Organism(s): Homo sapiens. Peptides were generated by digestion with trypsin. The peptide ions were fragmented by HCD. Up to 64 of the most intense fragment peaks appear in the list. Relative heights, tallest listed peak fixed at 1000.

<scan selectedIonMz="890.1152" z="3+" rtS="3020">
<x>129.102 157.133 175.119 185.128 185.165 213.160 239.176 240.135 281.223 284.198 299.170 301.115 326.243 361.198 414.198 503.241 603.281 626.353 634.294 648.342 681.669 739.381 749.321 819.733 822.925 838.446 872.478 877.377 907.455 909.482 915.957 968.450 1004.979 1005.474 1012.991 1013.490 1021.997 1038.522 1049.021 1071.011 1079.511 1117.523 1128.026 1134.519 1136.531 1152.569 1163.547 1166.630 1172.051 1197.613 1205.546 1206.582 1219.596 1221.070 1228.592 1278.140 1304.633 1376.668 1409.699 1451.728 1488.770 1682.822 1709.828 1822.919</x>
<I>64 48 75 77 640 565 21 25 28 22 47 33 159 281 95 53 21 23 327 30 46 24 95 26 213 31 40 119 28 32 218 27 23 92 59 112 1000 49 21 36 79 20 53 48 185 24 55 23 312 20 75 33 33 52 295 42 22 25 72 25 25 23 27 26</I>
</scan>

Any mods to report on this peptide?
No, there is none to report.

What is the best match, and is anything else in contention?
* IVLANDPDADRLAVAEKQDSGEWR | confident

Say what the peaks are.
157.13 [internal-LA-CO], 175.12 [y(1)], 185.13 [internal-LA], 185.17 [a(2)], 213.16 [b(2)], 284.20 [internal-VLA], 299.17 [internal-LAN], 301.12 [internal-AND], 326.24 [b(3)], 361.20 [y(2)], 414.20 [internal-LAND], 503.24 [y(8)++], 603.28 [y(10)++], 626.35 [b(6)], 634.29 [y(5)], 749.32 [y(6)], 822.93 [y(14)++], 877.38 [y(7)], 915.96 [y(16)++], 1005.47 [y(8)], 1012.99 [y(18)-H2O++], 1013.49 [y(18)-NH3++], 1022.00 [y(18)++], 1079.51 [y(19)++], 1128.03 [y(20)-NH3++], 1134.52 [y(9)], 1136.53 [y(20)++], 1172.05 [y(21)++], 1205.55 [y(10)], 1219.60 [y(22)-H2O++], 1228.59 [y(22)++], 1304.63 [y(11)]

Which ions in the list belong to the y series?
y1, y2, y5, y6, y7, y8, y9, y10, y11, y14, y16, y18, y19, y20, y21 and y22.

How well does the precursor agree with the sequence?
Calculated m/z: 890.1157; error: -0.6 ppm.

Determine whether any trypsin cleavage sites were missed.
Total missed: 2 (after R11 and K17).

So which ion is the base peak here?
Identity of m/z 1021.997: y(18)++ - the last 18 residues (PDADRLAVAEKQDSGEWR), charge 2+.